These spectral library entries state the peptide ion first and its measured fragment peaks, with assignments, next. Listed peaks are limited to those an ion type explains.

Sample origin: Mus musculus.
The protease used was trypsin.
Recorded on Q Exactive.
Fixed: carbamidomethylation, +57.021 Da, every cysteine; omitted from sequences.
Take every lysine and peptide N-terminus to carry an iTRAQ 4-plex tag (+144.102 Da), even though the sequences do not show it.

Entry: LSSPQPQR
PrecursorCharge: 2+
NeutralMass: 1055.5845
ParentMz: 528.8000
masses: [799.4060, 175.1190, 145.1080, 383.2030, 625.3410, 400.2300, 712.3740, 158.0920, 657.3710, 432.2580, 258.1930, 230.1980, 112.0870, 414.2480, 286.1510, 345.2260, 608.3130]
heights: [100, 95, 83, 67, 46, 30, 24, 22, 22, 19, 17, 14, 12, 12, 9, 8, 8]
assignment: ["y7", "y1", "cleaved tag", "y3-NH3", "y5", "y3", "y6", "y1-NH3", "b5", "b3", "b1", "a1", "imm R-NH3", "b3-H2O", "y2-NH3", "b2", "y5-NH3"]
Match probability: 95%

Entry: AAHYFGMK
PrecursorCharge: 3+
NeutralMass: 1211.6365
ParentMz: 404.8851
masses: [136.0760, 291.2150, 396.2480, 479.2770, 424.2420, 120.0810, 110.0710, 287.1840, 626.3460, 145.1080, 422.2570, 212.6250, 216.1450, 259.1880, 188.1500, 559.3100, 294.1560, 587.3060, 274.1880, 789.4090, 205.0970, 104.0530]
heights: [100, 78, 38, 36, 31, 26, 23, 21, 14, 13, 12, 11, 8, 3, 3, 3, 1, 1, 1, 1, 1, 1]
assignment: ["imm Y", "y1", "a3", "y3", "b3", "imm F", "imm H", "b2", "y4", "cleaved tag", "y2", "b3++", "b1", "a2", "a1", "a4", "b4++", "b4", "y1-NH3", "y5", "internal FG", "imm M"]
Match probability: 99%

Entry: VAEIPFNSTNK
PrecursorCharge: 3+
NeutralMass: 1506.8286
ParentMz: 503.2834
masses: [444.2570, 557.3430, 291.2150, 405.2580, 145.1090, 593.3380, 506.3060, 707.3810, 120.0810, 217.1330, 529.3460, 690.3540, 244.1780, 416.2620, 388.2320, 359.1710, 315.2150, 837.4240, 245.1280, 689.3700, 854.4480, 216.1820, 801.4700, 202.0820, 654.3950, 539.3330, 575.3290, 488.2950]
heights: [100, 86, 56, 30, 27, 20, 17, 15, 14, 11, 11, 9, 9, 9, 8, 7, 7, 6, 5, 5, 4, 4, 3, 3, 3, 3, 3, 3]
assignment: ["b3", "b4", "y1", "y2", "cleaved tag", "y4", "y3", "y5", "imm F", "internal PF-CO", "a4", "y5-NH3", "b1", "a3", "y2-NH3", "internal PFN", "b2", "y6-NH3", "internal PF", "y5-H2O", "y6", "a1", "b6", "internal NS", "b5", "b4-H2O", "y4-H2O", "y3-H2O"]
Match probability: 99%

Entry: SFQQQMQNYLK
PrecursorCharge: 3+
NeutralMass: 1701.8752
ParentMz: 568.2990
masses: [404.2990, 291.2150, 507.2690, 763.3860, 136.0760, 635.3260, 681.4060, 379.2100, 792.4390, 145.1080, 104.0530, 120.0810, 101.0710, 479.2770, 809.4650, 664.3780, 894.4250, 746.3610, 250.1190, 735.3910, 232.1410, 607.3340, 940.5050, 618.3000, 243.1090, 278.1130, 257.1240, 260.1060]
heights: [100, 92, 51, 39, 33, 32, 23, 21, 17, 16, 13, 12, 12, 9, 8, 8, 7, 7, 6, 6, 6, 6, 5, 5, 5, 5, 4, 4]
assignment: ["y2", "y1", "b3", "b5", "imm Y", "b4", "y4", "b2", "y5-NH3", "cleaved tag", "imm M", "imm F", "imm Q", "a3", "y5", "y4-NH3", "b6", "b5-NH3", "internal NY-CO", "a5", "b1", "a4", "y6", "b4-NH3", "internal QN", "internal NY", "internal QQ", "internal QM"]
Match probability: 99%

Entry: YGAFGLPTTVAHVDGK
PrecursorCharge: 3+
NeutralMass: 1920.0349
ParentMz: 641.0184
masses: [348.2360, 753.4060, 463.2640, 562.3320, 699.3910, 110.0710, 436.2310, 725.4120, 770.4290, 583.3000, 350.1990, 282.1450, 408.2360, 145.1080, 308.1720, 291.2150, 209.1030, 1168.6450, 181.0970, 584.8260, 555.3060, 209.1400, 1034.5439, 237.1350, 120.0810, 869.4980, 933.4960, 970.5450, 607.3200, 385.7170, 199.1080, 171.1130, 365.1940, 300.1550, 181.1080, 333.1560, 136.0760, 1052.5560, 951.5060, 280.1780, 1071.5890, 1222.6600, 423.1990, 276.1340, 352.1620]
heights: [100, 99, 64, 53, 40, 37, 33, 32, 31, 22, 22, 18, 17, 17, 16, 16, 15, 13, 12, 12, 12, 12, 9, 8, 8, 8, 7, 6, 6, 6, 6, 6, 5, 5, 5, 5, 5, 5, 4, 4, 4, 4, 4, 4, 4]
assignment: ["y2", "b6", "y3", "y4", "y5", "imm H", "b3", "a6", "y6", "b4", "y5++", "internal PTT-H2O", "a3", "cleaved tag", "b1", "y1", "internal AH", "y10", "internal PT-H2O", "y10++", "a4", "internal HV-CO", "b9-H2O", "internal HV", "imm F", "y7", "b8-H2O", "y8", "internal PTTVAH", "y6++", "internal PT", "internal GL", "b2", "internal PTT", "internal AH-CO", "internal GAFG", "imm Y", "b9", "b8", "a1", "y9", "b11", "internal AHVD", "internal GAF", "internal HVD"]
Match probability: 99%